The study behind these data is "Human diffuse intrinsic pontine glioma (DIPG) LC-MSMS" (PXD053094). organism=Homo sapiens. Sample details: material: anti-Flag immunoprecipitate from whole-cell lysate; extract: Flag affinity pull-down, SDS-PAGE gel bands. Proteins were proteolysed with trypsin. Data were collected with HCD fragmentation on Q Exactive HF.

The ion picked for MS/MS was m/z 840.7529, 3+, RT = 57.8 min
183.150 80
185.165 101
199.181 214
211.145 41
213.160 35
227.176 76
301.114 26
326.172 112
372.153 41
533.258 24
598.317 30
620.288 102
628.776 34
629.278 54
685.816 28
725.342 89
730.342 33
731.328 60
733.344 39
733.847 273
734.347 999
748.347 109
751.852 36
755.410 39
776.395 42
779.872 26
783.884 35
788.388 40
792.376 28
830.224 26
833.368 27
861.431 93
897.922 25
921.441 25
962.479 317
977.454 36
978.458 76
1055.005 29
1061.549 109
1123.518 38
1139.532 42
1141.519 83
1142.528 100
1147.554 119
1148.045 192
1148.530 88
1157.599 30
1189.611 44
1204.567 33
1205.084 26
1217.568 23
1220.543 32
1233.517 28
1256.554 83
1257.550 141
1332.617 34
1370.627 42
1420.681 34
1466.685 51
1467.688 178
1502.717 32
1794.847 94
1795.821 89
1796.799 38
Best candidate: ILGENAKPNYGC[Propionamide]QVTIQSEQEK (90%)
Calculated monoisotopic mass: 2519.2326 Da
Mass error: +1.7 ppm
Explained intensity: 30%
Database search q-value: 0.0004
Protein match: Activating signal cointegrator 1 complex subunit 3 (ASCC3, Q8N3C0)
Residues: 313-334
Protein's organism: Homo sapiens
Precursor neutral mass: 2519.237 Da
Ions assigned: {"a2": 199.181, "b2": 227.176, "int(GEN)": 301.114, "int(GENA)": 372.153, "y4": 533.258, "b6": 598.317, "y5": 620.288, "y6-NH3": 731.328, "y6": 748.347, "y13²⁺": 792.376, "y7": 861.431, "y15²⁺": 897.922, "y8": 962.479, "y9": 1061.549, "y20²⁺": 1147.554, "b11": 1157.599, "y10": 1189.611, "y12": 1420.681, "y15": 1794.847}